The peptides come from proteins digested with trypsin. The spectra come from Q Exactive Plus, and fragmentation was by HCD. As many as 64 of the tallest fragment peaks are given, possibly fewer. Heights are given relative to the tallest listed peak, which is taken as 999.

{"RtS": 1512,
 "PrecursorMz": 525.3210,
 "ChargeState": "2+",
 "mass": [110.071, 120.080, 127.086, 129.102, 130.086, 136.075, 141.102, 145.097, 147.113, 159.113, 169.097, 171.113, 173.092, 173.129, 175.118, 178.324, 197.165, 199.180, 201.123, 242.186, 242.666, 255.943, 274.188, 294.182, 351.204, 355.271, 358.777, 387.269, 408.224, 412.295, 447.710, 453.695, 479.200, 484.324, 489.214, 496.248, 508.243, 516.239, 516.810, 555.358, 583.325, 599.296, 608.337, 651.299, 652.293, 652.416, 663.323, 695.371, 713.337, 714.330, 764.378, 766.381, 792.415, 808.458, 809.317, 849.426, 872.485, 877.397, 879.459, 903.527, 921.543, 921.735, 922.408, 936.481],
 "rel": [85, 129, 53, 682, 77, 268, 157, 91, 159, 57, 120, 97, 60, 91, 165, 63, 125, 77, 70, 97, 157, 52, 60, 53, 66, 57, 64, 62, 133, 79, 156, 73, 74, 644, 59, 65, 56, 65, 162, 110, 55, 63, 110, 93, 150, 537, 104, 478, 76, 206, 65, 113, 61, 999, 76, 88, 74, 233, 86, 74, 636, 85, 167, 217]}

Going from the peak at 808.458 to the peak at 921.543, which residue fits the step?
Spacing 113.085 -> leucine or isoleucine (L/I), residue mass 113.084.

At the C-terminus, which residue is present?
That is lysine (K).

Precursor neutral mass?
It is 1048.627 Da, since (m/z − 1.00728) × 2 gives that value.

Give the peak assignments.
y1 +K = 147.113, y2 +F = 294.182, y3 +G = 351.204, y4 +G = 408.224, y6 +SL = 608.337, y7 +S = 695.371, y8 +L = 808.458, y9 +L = 921.543, b2 +KL = 242.186, b3 +L = 355.271, b9 = 903.527, y1-H2O = 129.102, y1-NH3 = 130.086, precursor-NH3 2+ = 516.810, immonium F = 120.080

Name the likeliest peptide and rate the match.
1. KLLSSLGGFK [0.99]